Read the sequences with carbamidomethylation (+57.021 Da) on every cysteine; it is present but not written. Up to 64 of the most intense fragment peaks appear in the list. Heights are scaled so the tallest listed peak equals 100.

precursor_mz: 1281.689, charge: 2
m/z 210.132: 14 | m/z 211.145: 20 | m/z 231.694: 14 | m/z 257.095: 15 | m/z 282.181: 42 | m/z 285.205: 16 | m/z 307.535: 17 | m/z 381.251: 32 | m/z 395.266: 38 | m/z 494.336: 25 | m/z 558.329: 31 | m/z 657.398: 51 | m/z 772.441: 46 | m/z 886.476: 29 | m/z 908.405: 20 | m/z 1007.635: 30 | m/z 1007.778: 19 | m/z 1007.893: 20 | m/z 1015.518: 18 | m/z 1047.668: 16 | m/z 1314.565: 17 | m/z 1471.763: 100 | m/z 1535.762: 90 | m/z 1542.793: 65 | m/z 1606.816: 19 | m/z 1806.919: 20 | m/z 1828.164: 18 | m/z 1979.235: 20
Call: VPIALYVSLAPM(ox)YLENPLQGVMK, strong, 90%
Modifications: oxidation on M12 | Formula: C119H192N26O32S2 | Share of listed intensity explained: 68% | From protein: DNA-directed RNA polymerase I subunit RPA43 (RPA43, P46669) | Protein positions: 41-63 | Taxon: Saccharomyces cerevisiae | Precursor neutral mass: 2561.363 Da
Assigned peaks:
  1471.76 y13-CH4SO
  1535.76 y13
  1542.79 y14-CH4SO
  657.40 b6
  772.44 y7
  282.18 int PIA
  395.27 int PIAL
  381.25 b4
  558.33 int PIALY
  886.48 y8
  494.34 b5
  1806.92 y16
  1015.52 y9

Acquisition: organism=Saccharomyces cerevisiae. Sample details: material: affinity pull-down eluate. Cleavage enzyme: trypsin. The measurements were made on Orbitrap Fusion Lumos. Fragment m/z values are singly charged equivalents where a charge could be assigned, and as recorded otherwise.